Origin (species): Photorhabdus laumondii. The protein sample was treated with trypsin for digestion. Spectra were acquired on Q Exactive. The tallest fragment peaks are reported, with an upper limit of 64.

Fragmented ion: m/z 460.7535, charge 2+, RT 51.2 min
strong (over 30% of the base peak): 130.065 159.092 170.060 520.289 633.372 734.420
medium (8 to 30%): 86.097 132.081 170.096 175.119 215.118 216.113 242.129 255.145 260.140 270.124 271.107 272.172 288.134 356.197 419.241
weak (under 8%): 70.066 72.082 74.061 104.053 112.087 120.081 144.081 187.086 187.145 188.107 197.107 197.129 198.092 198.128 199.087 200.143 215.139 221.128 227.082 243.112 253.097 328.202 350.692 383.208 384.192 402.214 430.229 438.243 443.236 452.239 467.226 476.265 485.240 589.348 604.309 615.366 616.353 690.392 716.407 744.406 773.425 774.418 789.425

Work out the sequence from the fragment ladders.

Precursor: m/z 460.7535; charge: 2+; neutral mass: 919.492 Da.

For the y series, read from the C-terminus and start from water plus a proton (19.018):
y1 175.119: +156.101 = R
y2 272.172: +97.053 = P
y3 419.241: +147.069 = F
y4 520.289: +101.048 = T
y5 633.372: +113.083 = L/I
y6 734.420: +101.048 = T
From the final y ion to the whole peptide (MH+): 186.08 = W

The peptide comes out as WTLTFPR, calculated mass 919.492 Da. Telling L from I takes more than these masses.

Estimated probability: 99%
Peaks accounted for: P immonium (70.066), T immonium (74.061), L/I immonium (86.097), R-NH3 immonium (112.087), F immonium (120.081), W immonium (159.092), y1 (175.119), internal TL-CO (187.145), internal TL-H2O (197.129), internal TL (215.139), y2-NH3 (255.145), a2 (260.140), b2-H2O (270.124), y2 (272.172), b2 (288.134), b3-H2O (383.208), y3-NH3 (402.214), y3 (419.241), precursor-NH3++ (452.239), y4 (520.289), y5-H2O (615.366), y5 (633.372), y6-H2O (716.407), y6 (734.420)